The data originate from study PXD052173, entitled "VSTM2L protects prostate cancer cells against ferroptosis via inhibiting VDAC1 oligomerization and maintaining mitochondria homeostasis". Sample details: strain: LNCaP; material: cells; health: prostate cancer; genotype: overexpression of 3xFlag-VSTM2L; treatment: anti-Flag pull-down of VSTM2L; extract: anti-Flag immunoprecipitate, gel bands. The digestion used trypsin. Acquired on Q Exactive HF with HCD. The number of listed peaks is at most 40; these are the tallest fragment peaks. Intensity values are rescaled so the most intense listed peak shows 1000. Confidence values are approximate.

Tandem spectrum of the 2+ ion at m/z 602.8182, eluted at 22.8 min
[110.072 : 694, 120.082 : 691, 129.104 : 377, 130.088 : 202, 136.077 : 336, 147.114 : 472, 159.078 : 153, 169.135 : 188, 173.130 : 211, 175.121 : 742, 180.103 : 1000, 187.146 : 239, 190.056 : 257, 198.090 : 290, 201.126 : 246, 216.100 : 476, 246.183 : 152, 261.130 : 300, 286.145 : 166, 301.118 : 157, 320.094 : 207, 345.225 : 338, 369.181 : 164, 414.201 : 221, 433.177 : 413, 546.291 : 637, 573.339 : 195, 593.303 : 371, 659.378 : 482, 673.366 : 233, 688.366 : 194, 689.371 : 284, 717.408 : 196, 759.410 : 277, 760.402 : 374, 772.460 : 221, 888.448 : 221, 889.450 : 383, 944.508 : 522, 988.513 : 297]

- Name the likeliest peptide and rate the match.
  IM(+15.99)D(+57.02)LLGDQVK
Posterior probability: 90%
Alternative assignments: none close

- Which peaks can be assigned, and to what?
  y1-H2O at 129.104, y1-NH3 at 130.088, y1 at 147.114, y2 at 246.183, b2 at 261.130, internal-GDQ at 301.118, b3-CH4SO at 369.181, internal-LGDQ at 414.201, b3 at 433.177, y5 at 546.291, y6 at 659.378, y7 at 772.460, y8 at 944.508

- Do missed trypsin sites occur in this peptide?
  None.

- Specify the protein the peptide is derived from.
  Amine oxidase [flavin-containing] A (MAOA, P21397), residues 230 to 239.

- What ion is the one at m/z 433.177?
  It is b3 at m/z 433.177: the first 3 residues (IMD), charge 1+.

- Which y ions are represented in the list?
  y1, y2, y5, y6, y7 and y8.